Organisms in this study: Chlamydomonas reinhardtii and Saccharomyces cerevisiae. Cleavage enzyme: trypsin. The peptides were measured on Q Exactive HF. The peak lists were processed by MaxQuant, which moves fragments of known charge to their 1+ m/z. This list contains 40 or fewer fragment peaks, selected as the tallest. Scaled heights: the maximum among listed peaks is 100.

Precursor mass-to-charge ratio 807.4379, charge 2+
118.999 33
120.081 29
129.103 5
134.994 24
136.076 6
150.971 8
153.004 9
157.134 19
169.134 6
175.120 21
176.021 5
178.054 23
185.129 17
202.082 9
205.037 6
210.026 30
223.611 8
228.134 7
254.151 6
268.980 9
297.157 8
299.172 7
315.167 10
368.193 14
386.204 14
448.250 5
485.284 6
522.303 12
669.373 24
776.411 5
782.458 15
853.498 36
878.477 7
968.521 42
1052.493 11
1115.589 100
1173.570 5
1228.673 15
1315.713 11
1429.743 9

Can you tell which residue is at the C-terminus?
Arginine (R).

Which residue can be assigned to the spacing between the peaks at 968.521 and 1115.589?
The gap amounts to 147.068; the matching residue is phenylalanine (F) at residue mass 147.068.

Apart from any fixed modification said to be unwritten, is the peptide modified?
No modification to report.

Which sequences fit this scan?
  ALNSLFDALFTFVR (99%)

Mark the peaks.
  120.08 immonium F
  157.13 a2
  175.12 y1
  185.13 b2
  202.08 internal NS
  228.13 internal LN
  297.16 internal LNS-H2O
  299.17 b3
  315.17 internal LNS
  368.19 b4-H2O
  386.20 b4
  522.30 y4
  669.37 y5
  782.46 y6
  853.50 y7
  968.52 y8
  1115.59 y9
  1228.67 y10
  1315.71 y11
  1429.74 y12

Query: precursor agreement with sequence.
The calculated value is m/z 807.4379, and the resulting error is -0.1 ppm.